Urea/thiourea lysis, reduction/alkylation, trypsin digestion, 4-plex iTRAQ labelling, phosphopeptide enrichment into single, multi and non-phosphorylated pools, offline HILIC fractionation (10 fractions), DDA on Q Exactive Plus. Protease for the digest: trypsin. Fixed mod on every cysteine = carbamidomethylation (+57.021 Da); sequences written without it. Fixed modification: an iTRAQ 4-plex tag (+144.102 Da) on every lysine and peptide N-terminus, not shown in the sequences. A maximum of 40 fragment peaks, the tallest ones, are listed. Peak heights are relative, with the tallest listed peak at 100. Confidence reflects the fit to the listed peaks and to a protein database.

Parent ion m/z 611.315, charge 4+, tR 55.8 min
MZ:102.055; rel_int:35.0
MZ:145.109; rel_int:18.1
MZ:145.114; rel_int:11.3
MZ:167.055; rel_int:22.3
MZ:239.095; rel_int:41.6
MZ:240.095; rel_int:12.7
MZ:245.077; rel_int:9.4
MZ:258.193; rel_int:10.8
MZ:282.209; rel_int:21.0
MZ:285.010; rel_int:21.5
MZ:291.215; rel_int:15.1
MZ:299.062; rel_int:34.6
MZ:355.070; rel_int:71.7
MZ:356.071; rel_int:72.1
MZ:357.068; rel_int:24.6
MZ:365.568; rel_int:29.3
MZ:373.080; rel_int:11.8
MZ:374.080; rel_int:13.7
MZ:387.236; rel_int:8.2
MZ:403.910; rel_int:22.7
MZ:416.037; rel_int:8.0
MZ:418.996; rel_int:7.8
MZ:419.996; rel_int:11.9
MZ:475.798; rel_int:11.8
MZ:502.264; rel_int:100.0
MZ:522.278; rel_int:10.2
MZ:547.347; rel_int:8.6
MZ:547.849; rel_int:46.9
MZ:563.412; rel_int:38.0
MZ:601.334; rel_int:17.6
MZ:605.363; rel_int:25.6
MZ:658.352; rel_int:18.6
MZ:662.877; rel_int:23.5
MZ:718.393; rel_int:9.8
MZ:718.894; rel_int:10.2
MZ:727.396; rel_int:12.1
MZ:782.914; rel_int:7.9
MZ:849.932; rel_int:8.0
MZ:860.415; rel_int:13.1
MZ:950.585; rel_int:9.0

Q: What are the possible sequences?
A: IEDVGSDEEDDSGKDKK
Estimated confidence: firm, 99%

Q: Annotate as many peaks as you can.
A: 502.264 = b3, 547.849 = y6^2+, 563.412 = y2, 102.055 = E immonium, 365.568 = y6^3+, 605.363 = y7^2+, 662.877 = y8^2+, 403.910 = y7^3+, 282.209 = y2^2+, 658.352 = b5, 145.109 = tag ion, 601.334 = b4, 291.215 = y1, 860.415 = b7, 727.396 = y9^2+, 258.193 = b1, 718.894 = y9-H2O^2+ isotope, 718.393 = y9-H2O^2+, 245.077 = internal-ED, 387.236 = b2, 782.914 = y10-H2O^2+

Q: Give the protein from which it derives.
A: Heat shock protein HSP 90-beta (Hsp90ab1, P11499), residues 250 to 266.

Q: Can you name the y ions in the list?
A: y1, y2, y6, y7, y8 and y9.

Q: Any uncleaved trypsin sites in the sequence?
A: Total missed: 2 (after K14 and K16).

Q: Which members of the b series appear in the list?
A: b1, b2, b3, b4, b5 and b7.